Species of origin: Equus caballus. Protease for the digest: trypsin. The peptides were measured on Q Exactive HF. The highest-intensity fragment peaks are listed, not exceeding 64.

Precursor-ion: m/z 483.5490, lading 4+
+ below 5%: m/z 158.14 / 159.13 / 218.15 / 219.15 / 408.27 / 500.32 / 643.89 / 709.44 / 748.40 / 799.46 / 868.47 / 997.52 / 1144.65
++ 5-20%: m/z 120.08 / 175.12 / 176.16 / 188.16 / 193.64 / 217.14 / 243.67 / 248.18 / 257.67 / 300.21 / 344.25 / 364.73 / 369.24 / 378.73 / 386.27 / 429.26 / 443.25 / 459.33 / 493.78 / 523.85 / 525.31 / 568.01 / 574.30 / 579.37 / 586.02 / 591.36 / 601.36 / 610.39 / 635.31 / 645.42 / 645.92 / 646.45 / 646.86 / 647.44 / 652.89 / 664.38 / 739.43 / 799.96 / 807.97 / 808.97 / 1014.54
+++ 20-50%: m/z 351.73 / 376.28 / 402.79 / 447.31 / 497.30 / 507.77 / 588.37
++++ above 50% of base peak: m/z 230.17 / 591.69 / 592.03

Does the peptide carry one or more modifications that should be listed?
Yes, specifically a TMT 6/10/11-plex tag on the N-terminus, a TMT 6/10/11-plex tag on K8 and a TMT 6/10/11-plex tag on K10.

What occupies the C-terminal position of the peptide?
It is lysine (K).

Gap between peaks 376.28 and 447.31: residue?
It works out to 71.03, which fits alanine (A) (residue mass 71.04).

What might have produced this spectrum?
1. [+229.1629]-RQLEEEIK[+229.1629]AK[+229.1629], probability 99%

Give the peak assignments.
193.64: b1(2+)
230.17: intact tag
257.67: b2(2+)
376.28: y1
378.73: b4(2+)
386.27: b1
402.79: y3(2+)
443.25: b5(2+)
447.31: y2
459.33: y4(2+)
497.30: b2-17
507.77: b6(2+)
523.85: y5(2+)
579.37: y6-18(2+)
588.37: y6(2+)
610.39: b3-17
643.89: y7-18(2+)
652.89: y7(2+)
709.44: y8(2+)
739.43: b4-17
868.47: b5-17
997.52: b6-17
1014.54: b6

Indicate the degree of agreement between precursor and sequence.
Computed m/z 483.5528, giving -7.8 ppm error.

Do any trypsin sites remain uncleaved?
2; cleavage was missed after R1 and K8.

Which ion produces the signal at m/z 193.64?
The ion at m/z 193.64 is b1(2+), corresponding to the first residue (R), charge 2+.

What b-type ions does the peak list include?
b1, b2, b4, b5 and b6.